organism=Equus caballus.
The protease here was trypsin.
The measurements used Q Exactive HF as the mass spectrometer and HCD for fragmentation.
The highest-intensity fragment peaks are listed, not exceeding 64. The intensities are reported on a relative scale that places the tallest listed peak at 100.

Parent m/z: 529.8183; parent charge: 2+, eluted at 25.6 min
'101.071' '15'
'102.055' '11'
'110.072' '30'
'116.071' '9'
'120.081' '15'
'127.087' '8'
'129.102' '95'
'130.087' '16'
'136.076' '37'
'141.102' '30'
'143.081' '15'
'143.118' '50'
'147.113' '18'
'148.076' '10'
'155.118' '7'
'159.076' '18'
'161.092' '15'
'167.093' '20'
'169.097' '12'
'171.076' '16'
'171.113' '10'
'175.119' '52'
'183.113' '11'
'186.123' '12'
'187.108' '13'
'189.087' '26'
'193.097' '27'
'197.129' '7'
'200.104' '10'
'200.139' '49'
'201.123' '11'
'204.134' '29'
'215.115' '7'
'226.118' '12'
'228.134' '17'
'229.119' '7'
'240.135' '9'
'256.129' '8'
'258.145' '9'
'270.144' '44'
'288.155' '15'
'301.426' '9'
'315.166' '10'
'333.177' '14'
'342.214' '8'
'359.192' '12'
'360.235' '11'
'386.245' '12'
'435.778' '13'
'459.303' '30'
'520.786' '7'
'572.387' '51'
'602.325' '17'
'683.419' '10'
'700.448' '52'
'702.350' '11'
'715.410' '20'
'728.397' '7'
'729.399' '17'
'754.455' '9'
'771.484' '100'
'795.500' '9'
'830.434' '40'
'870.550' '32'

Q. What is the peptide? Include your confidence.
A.
1. STVAQLVK[+57.0215]R [highly likely, 90%]

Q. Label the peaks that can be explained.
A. y6 = 771.48, y1 = 175.12, y5 = 700.45, y4 = 572.39, b3-H2O = 270.14, y7 = 870.55, y3 = 459.30, b2 = 189.09, b2-H2O = 171.08, a2 = 161.09, imm. Q = 101.07, b3 = 288.16, y7 2+ = 435.78, y6 2+ = 386.25, b4 = 359.19, y2 = 360.24, y5-NH3 = 683.42, y6-NH3 = 754.46, y5-NH3 2+ = 342.21

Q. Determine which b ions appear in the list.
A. b2, b3 and b4.

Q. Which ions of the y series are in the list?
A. y1, y2, y3, y4, y5, y6 and y7.